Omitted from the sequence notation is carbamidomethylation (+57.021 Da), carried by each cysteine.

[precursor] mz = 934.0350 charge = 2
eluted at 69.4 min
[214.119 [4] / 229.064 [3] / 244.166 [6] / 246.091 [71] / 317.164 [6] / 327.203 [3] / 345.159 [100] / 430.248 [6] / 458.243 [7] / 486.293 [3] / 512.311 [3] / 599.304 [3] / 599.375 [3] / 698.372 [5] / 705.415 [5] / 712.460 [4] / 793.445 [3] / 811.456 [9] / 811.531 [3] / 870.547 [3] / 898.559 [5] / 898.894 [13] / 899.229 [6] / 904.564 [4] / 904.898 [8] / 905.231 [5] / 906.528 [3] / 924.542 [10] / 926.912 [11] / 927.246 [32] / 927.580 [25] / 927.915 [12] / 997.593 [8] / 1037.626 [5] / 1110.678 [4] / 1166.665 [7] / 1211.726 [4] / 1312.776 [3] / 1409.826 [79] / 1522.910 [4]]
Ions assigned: 244.166 [y2] | 486.293 [y4] | 599.375 [y5] | 712.460 [y6] | 811.531 [y7] | 997.593 [y9] | 1110.678 [y10] | 1211.726 [y11] | 1312.776 [y12] | 1409.826 [y13] | 705.415 [y13(2+)] | 1522.910 [y14] | 246.091 [b2] | 345.159 [b3] | 458.243 [b4] | 229.064 [b2-17] | 317.164 [a3] | 430.248 [a4] | 214.119 [NV internal] | 327.203 [NVI internal] | 599.304 [PTTIAD internal]
Sequences that fit: {"MNVIPTTIADVLILEPK": "99%"}
Modified residues: none
Precursor error: +1.0 ppm
Matched intensity: 66%
Cleavages seen: 12 of 16
Stretches of unproven order: M1-N2, A9-D10, L14-E15, P16-K17

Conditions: Taxonomy: Synechocystis sp. PCC 6803 substr. GT-I. Conditions of this sample: strain: PCC 6803 substrain GT-I; material: cells; medium: BG-11; setting: turbidostat photobioreactor, artificial day-night light regime, 7% CO2. Cleaved with trypsin. MS2 spectra: HCD, acquired on Q Exactive HF.